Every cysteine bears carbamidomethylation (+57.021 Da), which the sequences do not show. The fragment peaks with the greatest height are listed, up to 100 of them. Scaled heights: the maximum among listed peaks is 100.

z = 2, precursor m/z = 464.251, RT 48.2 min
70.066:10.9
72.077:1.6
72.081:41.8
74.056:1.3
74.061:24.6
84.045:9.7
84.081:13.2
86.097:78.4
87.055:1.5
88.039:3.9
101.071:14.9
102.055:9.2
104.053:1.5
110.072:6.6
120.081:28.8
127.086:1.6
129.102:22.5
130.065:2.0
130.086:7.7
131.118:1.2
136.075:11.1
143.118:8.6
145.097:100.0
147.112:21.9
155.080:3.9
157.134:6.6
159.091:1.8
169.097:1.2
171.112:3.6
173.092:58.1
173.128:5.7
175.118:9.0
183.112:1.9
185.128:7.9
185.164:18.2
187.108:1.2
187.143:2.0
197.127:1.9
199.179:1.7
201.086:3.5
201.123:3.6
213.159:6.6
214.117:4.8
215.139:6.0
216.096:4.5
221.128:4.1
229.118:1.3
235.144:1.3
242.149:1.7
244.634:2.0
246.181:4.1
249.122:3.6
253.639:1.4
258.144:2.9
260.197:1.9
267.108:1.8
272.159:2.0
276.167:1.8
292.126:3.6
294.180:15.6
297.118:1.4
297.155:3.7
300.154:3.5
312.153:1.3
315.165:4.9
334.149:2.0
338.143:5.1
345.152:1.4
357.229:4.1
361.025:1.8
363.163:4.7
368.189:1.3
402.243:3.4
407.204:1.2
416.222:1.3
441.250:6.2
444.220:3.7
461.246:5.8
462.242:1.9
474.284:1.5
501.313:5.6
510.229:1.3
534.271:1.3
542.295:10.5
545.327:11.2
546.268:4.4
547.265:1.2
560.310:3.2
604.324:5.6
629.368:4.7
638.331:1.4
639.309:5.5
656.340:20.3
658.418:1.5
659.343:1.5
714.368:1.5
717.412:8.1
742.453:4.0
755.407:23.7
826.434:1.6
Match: TAVNTFFK
Assignment confidence: 99%
Formula: C44H66N10O12
Matched intensity: 56%
Bonds covered: 6 of 7
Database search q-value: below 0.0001
Protein: Coatomer subunit alpha (A0A7M7H8T3)
Protein positions: 1104-1111
Taxon: Nasonia vitripennis
Residues the ladder does not order: T1-A2
Assignments:
72.081	imm(V)
74.061	a1
84.081	imm(K-NH3)
87.055	imm(N)
120.081	imm(F)
129.102	y1-H2O
130.086	y1-NH3
143.118	int AV-CO
145.097	a2
147.112	y1
155.080	b2-H2O
171.112	int AV
173.092	b2
214.117	int VN
216.096	int NT
221.128	int TF-CO
249.122	int TF
272.159	b3
294.180	y2
297.155	int VNT-H2O
315.165	int VNT
345.152	int NTF-H2O
363.163	int NTF
368.189	b4-H2O
441.250	y3
542.295	y4
638.331	y5-H2O
639.309	y5-NH3
656.340	y5
755.407	y6

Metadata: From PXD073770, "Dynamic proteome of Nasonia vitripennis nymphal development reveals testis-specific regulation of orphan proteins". Taxon: Nasonia vitripennis. Proteolytic enzyme: trypsin. Instrument: Q Exactive HF.